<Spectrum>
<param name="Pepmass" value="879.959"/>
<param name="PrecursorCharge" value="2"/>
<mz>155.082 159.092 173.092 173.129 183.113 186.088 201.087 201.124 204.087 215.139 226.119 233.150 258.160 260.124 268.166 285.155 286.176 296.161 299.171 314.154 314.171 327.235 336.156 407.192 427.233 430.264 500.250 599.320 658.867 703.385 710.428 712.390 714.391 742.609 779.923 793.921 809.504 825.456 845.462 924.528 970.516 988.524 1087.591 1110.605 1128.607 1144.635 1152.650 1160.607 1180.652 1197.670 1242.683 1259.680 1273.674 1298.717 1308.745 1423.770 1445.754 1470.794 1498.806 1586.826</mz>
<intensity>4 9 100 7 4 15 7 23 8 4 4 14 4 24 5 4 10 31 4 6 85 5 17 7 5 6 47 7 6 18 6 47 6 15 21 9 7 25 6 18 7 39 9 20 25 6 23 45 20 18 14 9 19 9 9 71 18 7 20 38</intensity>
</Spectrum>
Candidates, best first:
#1 (ac)-ASIWVGPRGTIKDYPG, 99%
Formula: C81H123N21O23 | Calculated monoisotopic mass: 1757.9101 Da | Backbone bonds with an ion: 8 of 15 | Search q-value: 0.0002 | Protein: Annexin A3 (Anxa3, O35639) | Protein positions: 2-17 | Precursor neutral mass: 1757.903 Da
Ion assignments: 173.092 y2, 336.156 y3, 1160.607 y11, 1259.680 y12, 1445.754 y13, 779.923 y14(2+), 201.087 b2, 314.171 b3, 500.250 b4, 599.320 b5, 1180.652 b11, 1308.745 b12, 1423.770 b13, 712.390 b13(2+), 1586.826 b14, 793.921 b14(2+), 155.082 y2-18, 988.524 y9-18, 296.161 b3-18, 703.385 b13-18(2+), 286.176 a3, 1152.650 a11, 173.129 int(SI-28), 183.113 int(SI-18), 201.124 int(SI), 215.139 int(TI), 407.192 int(KDY), 159.092 imm W

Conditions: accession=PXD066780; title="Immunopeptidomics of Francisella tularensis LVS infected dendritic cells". Protease: none. Mass spectrometer used: Q Exactive.